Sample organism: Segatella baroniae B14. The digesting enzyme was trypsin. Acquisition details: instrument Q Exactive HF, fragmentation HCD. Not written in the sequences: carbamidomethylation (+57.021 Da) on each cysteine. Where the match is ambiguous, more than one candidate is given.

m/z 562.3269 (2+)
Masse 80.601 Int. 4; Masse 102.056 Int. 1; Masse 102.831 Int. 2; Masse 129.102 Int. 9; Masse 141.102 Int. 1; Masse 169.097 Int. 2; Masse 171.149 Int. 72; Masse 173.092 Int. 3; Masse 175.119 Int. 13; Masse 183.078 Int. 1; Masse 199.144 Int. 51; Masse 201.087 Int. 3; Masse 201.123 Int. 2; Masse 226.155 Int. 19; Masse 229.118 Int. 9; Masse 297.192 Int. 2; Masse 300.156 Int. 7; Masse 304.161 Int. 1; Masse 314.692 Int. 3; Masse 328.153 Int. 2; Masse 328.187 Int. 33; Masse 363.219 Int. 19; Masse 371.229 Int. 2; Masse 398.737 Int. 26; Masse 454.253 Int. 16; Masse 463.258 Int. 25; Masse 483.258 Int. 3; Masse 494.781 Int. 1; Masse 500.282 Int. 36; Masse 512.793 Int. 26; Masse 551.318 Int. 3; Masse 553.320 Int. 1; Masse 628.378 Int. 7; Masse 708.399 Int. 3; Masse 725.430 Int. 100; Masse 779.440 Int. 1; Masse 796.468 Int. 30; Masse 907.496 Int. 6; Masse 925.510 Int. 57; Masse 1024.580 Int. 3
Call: VVEAPKPVER, probability 0.99
Mods: none
Molecular formula: C50H86N14O15
Calculated mass: 1122.6397 Da
Precursor error: -0.4 ppm
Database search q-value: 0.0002
From protein: Major outer membrane protein OmpA (PBR_1963, D8DWD3)
Residues: 237-246
Measured neutral mass: 1122.639 Da
Residues the ladder does not order: P7-V8
Interpreted peaks:
y1 175.119
y2 304.161
y4 500.282
y5 628.378
y5++ 314.692
y6 725.430
y6++ 363.219
y7 796.468
y7++ 398.737
y8 925.510
y8++ 463.258
y9 1024.580
y9++ 512.793
b2 199.144
b3 328.187
y4-NH3 483.258
y6-NH3 708.399
y7-NH3 779.440
y8-H2O 907.496
y8-H2O++ 454.253
a2 171.149
prec-H2O++ 553.320
internal AP-CO 141.102
internal AP 169.097
internal EA-CO 173.092
internal EA-H2O 183.078
internal EA 201.087
internal VE-CO 201.123
internal PK 226.155
internal VE 229.118
internal APK 297.192
internal VEA 300.156
internal PKPVE 551.318
immonium E 102.056